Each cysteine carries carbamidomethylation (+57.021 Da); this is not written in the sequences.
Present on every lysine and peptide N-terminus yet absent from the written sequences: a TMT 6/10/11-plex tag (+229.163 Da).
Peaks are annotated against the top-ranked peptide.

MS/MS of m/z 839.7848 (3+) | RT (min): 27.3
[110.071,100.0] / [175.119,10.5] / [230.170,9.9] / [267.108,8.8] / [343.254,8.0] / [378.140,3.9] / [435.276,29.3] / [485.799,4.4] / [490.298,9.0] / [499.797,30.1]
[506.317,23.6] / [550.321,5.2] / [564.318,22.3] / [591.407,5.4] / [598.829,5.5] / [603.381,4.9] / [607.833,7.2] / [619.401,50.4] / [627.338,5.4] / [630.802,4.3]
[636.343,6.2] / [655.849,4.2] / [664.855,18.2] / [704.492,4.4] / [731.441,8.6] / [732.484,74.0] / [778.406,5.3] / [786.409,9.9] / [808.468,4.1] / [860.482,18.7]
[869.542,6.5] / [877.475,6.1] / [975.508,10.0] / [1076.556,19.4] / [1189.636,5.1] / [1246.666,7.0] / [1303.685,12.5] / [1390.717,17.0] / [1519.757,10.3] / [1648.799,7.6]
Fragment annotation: 175.119 y1 +R | 490.298 y4 +TTL | 603.381 y5 +I | 731.441 y6 +Q | 860.482 y7 +E | 975.508 y8 +D | 1076.556 y9 +T | 1189.636 y10 +L | 1246.666 y11 +G | 1303.685 y12 +G | 1390.717 y13 +S | 1519.757 y14 +E | 1648.799 y15 +E | 343.254 b1 +L | 506.317 b2 +Y | 619.401 b3 +I | 732.484 b4 +I | 869.542 b5 +H | 435.276 b5^2 | 499.797 b6^2 +E | 564.318 b7^2 +E | 607.833 b8^2 +S | 636.343 b9^2 +G | 664.855 b10^2 +G | 598.829 b8-H2O^2 | 627.338 b9-H2O^2 | 655.849 b10-H2O^2 | 591.407 a3 | 704.492 a4 | 267.108 internal HE | 110.071 immonium H | 230.170 intact tag
ID: LYIIHEESGGLTDEQITTLR
Estimated probability: 0.99
Other contenders: none found
Mods: only the fixed ones | Molecular formula: C108[13C]4H182N27[15N]O37 | Theoretical neutral mass: 2516.3325 Da | Error: +0.0 ppm | Bond coverage: 17 of 19 | Protein: FH2 domain-containing protein (LOC419333, A0A8V0YTC8) | Location: 498-517 | Organism: Gallus gallus

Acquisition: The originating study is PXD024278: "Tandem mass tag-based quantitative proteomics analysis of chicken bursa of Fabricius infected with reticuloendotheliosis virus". Sample from Gallus gallus. Experimental condition: strain: specific-pathogen-free chicken; material: bursa of Fabricius; fraction: 8. The protein sample was treated with trypsin for digestion. These are HCD spectra acquired on Q Exactive Plus.